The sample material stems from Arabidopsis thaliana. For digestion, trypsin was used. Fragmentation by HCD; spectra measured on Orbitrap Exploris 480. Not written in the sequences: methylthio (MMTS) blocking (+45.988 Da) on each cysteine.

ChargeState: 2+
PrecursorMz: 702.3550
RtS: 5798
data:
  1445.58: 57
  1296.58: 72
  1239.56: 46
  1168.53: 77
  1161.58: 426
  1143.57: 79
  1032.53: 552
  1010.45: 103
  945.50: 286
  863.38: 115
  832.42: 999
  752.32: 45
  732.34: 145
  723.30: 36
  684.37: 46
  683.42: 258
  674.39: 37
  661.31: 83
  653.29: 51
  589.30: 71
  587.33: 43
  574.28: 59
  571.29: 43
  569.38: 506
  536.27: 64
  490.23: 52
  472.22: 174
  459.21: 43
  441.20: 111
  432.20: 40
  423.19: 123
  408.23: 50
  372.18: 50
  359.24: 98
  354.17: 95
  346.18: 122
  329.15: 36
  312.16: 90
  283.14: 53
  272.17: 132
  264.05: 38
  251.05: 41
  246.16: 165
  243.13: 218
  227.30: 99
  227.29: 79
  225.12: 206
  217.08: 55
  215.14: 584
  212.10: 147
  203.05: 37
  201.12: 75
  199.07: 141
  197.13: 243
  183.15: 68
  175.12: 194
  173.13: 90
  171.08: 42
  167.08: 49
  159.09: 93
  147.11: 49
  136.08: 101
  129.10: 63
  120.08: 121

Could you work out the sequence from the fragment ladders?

Converting the precursor at m/z 702.3550 (2+) to neutral mass gives 1402.695 Da.

Here is the y series, read from the C-terminus and starting from water plus a proton (19.018):
y1 175.12: +156.10 = R
y2 246.16: +71.04 = A
y3 359.24: +113.08 = L/I
y5 569.38: +210.14 = a gap (could be L/I + P, in either order)
y6 683.42: +114.04 = N
y7 832.42: +149.00 = C(+45.99)
y8 945.50: +113.08 = L/I
y9 1032.53: +87.03 = S
y10 1161.58: +129.05 = E
Gap between the last y ion and the whole peptide (MH+): 242.12 = a gap (could be E + L/I, or K + N, in either order)

b series, read from the N-terminus, beginning at a proton (1.007):
b2 243.13: +242.12 = a gap (could be E + L/I, or K + N, in either order)
b3 372.18: +129.05 = E
b4 459.21: +87.03 = S

Reading, N- to C-terminus: {242.12}ESLCN{210.14}LAR (unresolved stretches are given as masses). Read L as L or I.

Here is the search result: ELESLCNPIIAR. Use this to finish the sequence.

EL weighs 242.127, for the gap of 242.12.
PI weighs 210.137, for the gap of 210.14.
Peptide mass: 1402.695 Da (calculated).

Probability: 99%
Identified fragments: y1+ at 175.12; y2+ at 246.16; y3+ at 359.24; y5+ at 569.38; y6+ at 683.42; y7+ at 832.42; y8+ at 945.50; y9+ at 1032.53; y10+ at 1161.58; b2+ at 243.13; b3+ at 372.18; b4+ at 459.21; y10-H2O+ at 1143.57; b2-H2O+ at 225.12; b3-H2O+ at 354.17; b4-H2O+ at 441.20; a2+ at 215.14; int SL-CO at 173.13; int ES-H2O at 199.07; int SL at 201.12; int NP at 212.10; int ES at 217.08; int CN at 264.05